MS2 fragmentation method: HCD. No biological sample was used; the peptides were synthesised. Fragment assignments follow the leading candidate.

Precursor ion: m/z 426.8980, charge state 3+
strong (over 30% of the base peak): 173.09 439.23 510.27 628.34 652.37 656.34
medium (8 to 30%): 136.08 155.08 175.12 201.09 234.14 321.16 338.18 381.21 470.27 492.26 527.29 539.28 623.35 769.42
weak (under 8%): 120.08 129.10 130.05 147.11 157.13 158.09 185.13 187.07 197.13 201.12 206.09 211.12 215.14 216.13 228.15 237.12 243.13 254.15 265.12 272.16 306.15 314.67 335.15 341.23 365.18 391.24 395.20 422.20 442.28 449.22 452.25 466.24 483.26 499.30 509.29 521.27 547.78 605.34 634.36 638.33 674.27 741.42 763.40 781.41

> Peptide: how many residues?
Number of residues: 11.

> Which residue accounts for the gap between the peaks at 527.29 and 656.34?
gap=129.05; residue=glutamate (E); residue mass=129.04

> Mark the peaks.
656.34 is b6 | 510.27 is y4 | 439.23 is y3 | 628.34 is a6 | 173.09 is internal-AT | 527.29 is b5 | 175.12 is y1 | 492.26 is y4-H2O | 338.18 is y2 | 470.27 is b4 | 623.35 is y5 | 769.42 is b7 | 321.16 is y2-NH3 | 136.08 is imm(Y) | 155.08 is internal-AT-H2O | 211.12 is b2-NH3 | 741.42 is a7 | 237.12 is internal-TY-CO | 228.15 is b2 | 157.13 is internal-IA-CO | 442.28 is a4 | 158.09 is y1-NH3 | 187.07 is internal-EG | 341.23 is b3 | 215.14 is internal-LE-CO | 638.33 is b6-H2O | 243.13 is internal-LE | 499.30 is a5 | 605.34 is y5-H2O | 422.20 is y3-NH3 | 185.13 is internal-IA | 265.12 is internal-TY | 509.29 is b5-H2O

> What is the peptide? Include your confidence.
ARLEGEIATYR
ID confidence: very high, 99%

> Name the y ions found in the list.
y1, y2, y3, y4 and y5.

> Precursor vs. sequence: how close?
The theoretical value, m/z 426.8982, yields a relative error of -0.5 ppm.

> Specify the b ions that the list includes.
b2, b3, b4, b5, b6 and b7.

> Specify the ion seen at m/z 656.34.
The ion b6 accounts for m/z 656.34: the first 6 residues (ARLEGE), charge 1+.